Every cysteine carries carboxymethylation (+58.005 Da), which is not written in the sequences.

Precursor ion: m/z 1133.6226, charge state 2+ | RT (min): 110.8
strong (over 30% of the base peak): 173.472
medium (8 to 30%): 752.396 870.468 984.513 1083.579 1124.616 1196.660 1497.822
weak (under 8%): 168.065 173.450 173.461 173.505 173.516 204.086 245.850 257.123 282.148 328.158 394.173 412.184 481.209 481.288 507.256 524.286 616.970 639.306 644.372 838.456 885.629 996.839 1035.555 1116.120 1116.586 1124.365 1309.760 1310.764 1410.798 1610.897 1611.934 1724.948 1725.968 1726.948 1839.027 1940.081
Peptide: QQATLNLSTLLVNPEGPTLTR
Confidence in the match: near certain
Modifications: none
Chemical formula: C98H168N28O33
Backbone bonds with an ion: 12 of 20
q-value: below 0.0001
Residues the ladder does not order: T4-L5, P14-E15, G16-R21
Fragment annotation:
mz,ion
644.372,y6+
870.468,y8+
984.513,y9+
1083.579,y10+
1196.660,y11+
1309.760,y12+
1410.798,y13+
1497.822,y14+
1610.897,y15+
1724.948,y16+
257.123,b2+
328.158,b3+
412.184,b4-NH3+
524.286,b5-H2O+
639.306,b6-NH3+
752.396,b7-NH3+
838.456,b8-H2O+
1124.616,prec-H2O++
1310.764,y12+ M+1

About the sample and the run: Organism: Sus scrofa. The sample: material: vocal fold; treatment: decellularized. Proteolysis was carried out with trypsin. Instrument: Orbitrap Fusion.